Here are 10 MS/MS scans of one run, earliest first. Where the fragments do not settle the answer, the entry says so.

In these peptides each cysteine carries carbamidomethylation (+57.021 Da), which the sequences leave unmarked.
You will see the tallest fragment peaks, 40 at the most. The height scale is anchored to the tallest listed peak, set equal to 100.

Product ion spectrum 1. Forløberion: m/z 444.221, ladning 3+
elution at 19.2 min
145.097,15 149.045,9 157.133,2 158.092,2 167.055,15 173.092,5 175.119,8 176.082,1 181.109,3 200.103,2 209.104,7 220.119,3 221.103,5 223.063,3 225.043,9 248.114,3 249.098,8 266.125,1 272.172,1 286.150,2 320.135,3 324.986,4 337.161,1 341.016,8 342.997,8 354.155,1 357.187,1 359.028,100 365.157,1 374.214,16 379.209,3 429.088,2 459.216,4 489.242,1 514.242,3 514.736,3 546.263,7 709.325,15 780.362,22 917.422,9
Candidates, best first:
1) TAIQHAYGDAQR | almost certain
Assignments:
a2: 145.097
y1-NH3: 158.092
b2: 173.092
y1: 175.119
y2-NH3: 286.150
internal-QHA: 337.161
y3-NH3: 357.187
y3: 374.214
internal-IQH: 379.209
y8^2: 459.216
y4: 489.242
y9-H2O^2: 514.242
y5: 546.263
y6: 709.325
y7: 780.362
y8: 917.422

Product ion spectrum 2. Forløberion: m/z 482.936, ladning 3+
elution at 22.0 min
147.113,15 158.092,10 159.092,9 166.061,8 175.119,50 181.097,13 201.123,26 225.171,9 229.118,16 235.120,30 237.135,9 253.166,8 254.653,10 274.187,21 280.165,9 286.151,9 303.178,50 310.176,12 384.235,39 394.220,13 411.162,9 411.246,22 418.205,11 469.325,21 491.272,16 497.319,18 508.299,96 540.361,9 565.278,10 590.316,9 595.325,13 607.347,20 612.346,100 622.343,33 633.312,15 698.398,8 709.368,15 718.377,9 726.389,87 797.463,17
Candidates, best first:
1) RLNIDNVNPHVR | almost certain
Assignments:
y1-NH3: 158.092
y1: 175.119
internal-ID-CO: 201.123
internal-ID: 229.118
internal-PH: 235.120
internal-HV: 237.135
b2-NH3: 253.166
y4^2: 254.653
y2: 274.187
b3: 384.235
y3-NH3: 394.220
y3: 411.246
a4: 469.325
y4-NH3: 491.272
b4: 497.319
y4: 508.299
b5-NH3: 595.325
b5: 612.346
y5: 622.343
a6: 698.398
b6-NH3: 709.368
b6: 726.389

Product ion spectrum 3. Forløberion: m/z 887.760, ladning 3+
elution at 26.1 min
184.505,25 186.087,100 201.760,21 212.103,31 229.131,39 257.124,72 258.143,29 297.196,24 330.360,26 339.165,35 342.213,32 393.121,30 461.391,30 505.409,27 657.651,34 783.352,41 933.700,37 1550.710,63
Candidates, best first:
1) AGGALENIQEKPSTPEQQQSEYEK | about even
Assignments:
b3: 186.087
a4: 229.131
b4: 257.124
y2-H2O: 258.143
y6: 783.352
y13: 1550.710

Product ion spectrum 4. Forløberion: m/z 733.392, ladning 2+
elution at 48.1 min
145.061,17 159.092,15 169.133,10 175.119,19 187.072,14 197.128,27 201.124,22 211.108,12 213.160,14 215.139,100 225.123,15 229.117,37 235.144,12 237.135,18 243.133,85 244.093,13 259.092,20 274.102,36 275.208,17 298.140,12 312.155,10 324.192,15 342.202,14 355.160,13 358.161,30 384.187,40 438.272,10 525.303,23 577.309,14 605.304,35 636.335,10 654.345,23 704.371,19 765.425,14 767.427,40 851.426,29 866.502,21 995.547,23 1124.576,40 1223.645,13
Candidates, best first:
1) ELVEEVIESYKK | almost certain
Assignments:
internal-VE-CO: 201.124
internal-VE-H2O: 211.108
internal-LV: 213.160
a2: 215.139
b2-H2O: 225.123
internal-VE: 229.117
b2: 243.133
internal-EE: 259.092
y2: 275.208
b3-H2O: 324.192
b3: 342.202
internal-VEE: 358.161
y3: 438.272
y4: 525.303
y5-H2O: 636.335
y5: 654.345
y6: 767.427
y7: 866.502
y8: 995.547
y9: 1124.576
y10: 1223.645

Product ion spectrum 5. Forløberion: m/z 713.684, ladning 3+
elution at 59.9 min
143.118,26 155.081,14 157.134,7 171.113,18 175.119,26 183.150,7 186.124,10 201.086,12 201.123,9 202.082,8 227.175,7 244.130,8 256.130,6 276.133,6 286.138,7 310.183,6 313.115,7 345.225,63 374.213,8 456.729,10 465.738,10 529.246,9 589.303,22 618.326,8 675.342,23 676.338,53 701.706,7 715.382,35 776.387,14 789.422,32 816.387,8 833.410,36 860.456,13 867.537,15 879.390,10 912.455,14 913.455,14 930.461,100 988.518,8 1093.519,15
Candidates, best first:
1) GLAEEYGINVYPGTGSADGIR | highly likely
Assignments:
a2: 143.118
internal-PG: 155.081
b2: 171.113
y1: 175.119
internal-AE: 201.086
internal-PGT: 256.130
internal-DGI: 286.138
y3: 345.225
y10-H2O^2: 456.729
y10^2: 465.738
y6: 618.326
y7: 675.342
y8: 776.387
y9-NH3: 816.387
b8: 833.410
y10-H2O: 912.455
y10-NH3: 913.455
y10: 930.461
y11: 1093.519

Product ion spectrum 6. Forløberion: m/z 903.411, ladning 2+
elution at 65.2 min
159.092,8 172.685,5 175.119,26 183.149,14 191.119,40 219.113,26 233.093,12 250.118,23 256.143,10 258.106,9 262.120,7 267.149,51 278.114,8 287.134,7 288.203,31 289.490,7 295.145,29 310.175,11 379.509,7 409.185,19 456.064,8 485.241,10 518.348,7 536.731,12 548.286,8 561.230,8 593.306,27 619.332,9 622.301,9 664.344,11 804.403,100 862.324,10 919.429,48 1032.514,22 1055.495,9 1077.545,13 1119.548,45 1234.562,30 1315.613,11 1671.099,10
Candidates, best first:
1) FFNYDSLDGQAMEIR | almost certain
Assignments:
y1: 175.119
internal-NY-CO: 250.118
internal-FN: 262.120
a2: 267.149
internal-NY: 278.114
y2: 288.203
b2: 295.145
b3: 409.185
y4: 548.286
y7: 804.403
y8: 919.429
y9: 1032.514
y10: 1119.548
y11: 1234.562

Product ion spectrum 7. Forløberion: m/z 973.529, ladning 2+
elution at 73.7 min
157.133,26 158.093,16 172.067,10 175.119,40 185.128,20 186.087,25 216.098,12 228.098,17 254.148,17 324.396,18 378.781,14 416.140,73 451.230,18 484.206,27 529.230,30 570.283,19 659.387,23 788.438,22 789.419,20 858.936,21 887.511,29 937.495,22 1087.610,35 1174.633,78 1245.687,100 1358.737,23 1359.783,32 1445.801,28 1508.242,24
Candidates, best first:
1) AIASGTSLASSLVEQAATLR | almost certain
Assignments:
a2: 157.133
y1-NH3: 158.093
y1: 175.119
b2: 185.128
internal-ASG: 216.098
b7-H2O: 570.283
y6: 659.387
y7: 788.438
y8: 887.511
y10: 1087.610
y11: 1174.633
y12: 1245.687
y13: 1358.737
y14: 1445.801

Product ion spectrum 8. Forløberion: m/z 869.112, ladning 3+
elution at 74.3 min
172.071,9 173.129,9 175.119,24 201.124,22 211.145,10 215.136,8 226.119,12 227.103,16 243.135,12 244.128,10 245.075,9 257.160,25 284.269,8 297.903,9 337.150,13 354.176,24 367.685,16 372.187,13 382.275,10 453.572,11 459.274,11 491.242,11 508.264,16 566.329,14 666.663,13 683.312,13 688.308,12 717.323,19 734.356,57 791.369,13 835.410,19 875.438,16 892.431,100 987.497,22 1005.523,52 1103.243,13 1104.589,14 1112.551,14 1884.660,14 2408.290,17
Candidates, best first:
1) GGGLSIVVDKTEDETVLGTPEFWR | highly likely
Assignments:
b3: 172.071
internal-LS-CO: 173.129
y1: 175.119
internal-LS: 201.124
internal-PE: 227.103
internal-DK: 244.128
internal-ED: 245.075
b5-H2O: 354.176
y5^2: 367.685
b5: 372.187
y3-NH3: 491.242
y3: 508.264
b7-H2O: 566.329
y5: 734.356
y6: 835.410
y7: 892.431
y8-H2O: 987.497
y8: 1005.523
y9: 1104.589

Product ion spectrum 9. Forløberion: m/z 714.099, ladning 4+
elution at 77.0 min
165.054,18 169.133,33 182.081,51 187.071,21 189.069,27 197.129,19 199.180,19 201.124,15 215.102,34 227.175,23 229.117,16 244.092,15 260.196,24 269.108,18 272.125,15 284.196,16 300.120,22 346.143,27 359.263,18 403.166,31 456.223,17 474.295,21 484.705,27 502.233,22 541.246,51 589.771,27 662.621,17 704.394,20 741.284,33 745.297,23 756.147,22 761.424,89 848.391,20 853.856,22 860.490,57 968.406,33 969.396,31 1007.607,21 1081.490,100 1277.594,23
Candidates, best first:
1) MHDGHYLNLPVMNDGGEIVGMVDVLK | highly likely
Assignments:
internal-PV-CO: 169.133
internal-GE: 187.071
internal-GM: 189.069
internal-PV: 197.129
internal-VD: 215.102
internal-GGE: 244.092
y2: 260.196
b2: 269.108
internal-MVD: 346.143
y3: 359.263
internal-GMVD: 403.166
y4: 474.295
b8^2: 484.705
b9^2: 541.246
b10^2: 589.771
y6: 704.394
b6: 741.284
y7: 761.424
y8: 860.490
b8: 968.406
b9: 1081.490
b11: 1277.594

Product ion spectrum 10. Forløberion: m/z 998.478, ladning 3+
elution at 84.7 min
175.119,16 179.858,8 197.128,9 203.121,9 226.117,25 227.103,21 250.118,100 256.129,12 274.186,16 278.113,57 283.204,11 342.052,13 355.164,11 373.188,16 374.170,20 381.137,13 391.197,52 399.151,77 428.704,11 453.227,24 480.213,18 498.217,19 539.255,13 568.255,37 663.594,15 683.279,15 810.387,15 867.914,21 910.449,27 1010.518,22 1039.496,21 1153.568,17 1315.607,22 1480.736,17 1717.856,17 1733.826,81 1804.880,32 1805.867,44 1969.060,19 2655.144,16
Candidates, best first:
1) NYIPEGDVSTIAPGTYYLEKVDDMFR | highly likely
Assignments:
y1: 175.119
internal-APG: 226.117
internal-PE: 227.103
a2: 250.118
internal-PGT: 256.129
b2: 278.113
b3-H2O: 373.188
b3-NH3: 374.170
b3: 391.197
internal-PEGD: 399.151
y3: 453.227
internal-PEGDV: 498.217
y4: 568.255
y5: 683.279
y13-NH3^2: 810.387
y7: 910.449
y8: 1039.496
y14: 1733.826
y15: 1804.880

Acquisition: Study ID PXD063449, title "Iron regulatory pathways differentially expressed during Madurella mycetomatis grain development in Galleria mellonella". organism=Madurella mycetomatis. Madurella mycetomatis grain formation was studied in a Galleria mellonella larval infection model by transcriptomics. Recorded for this sample: strain: MM55; material: mycelia; treatment: iron limitation; time: 7 days; medium: iron-deplete yeast nitrogen base with glucose and glutamine, pH 6.5; extract: SDS lysate, FASP tryptic digest. Digestion of the proteins employed trypsin. Fragmentation by HCD; spectra measured on Q Exactive.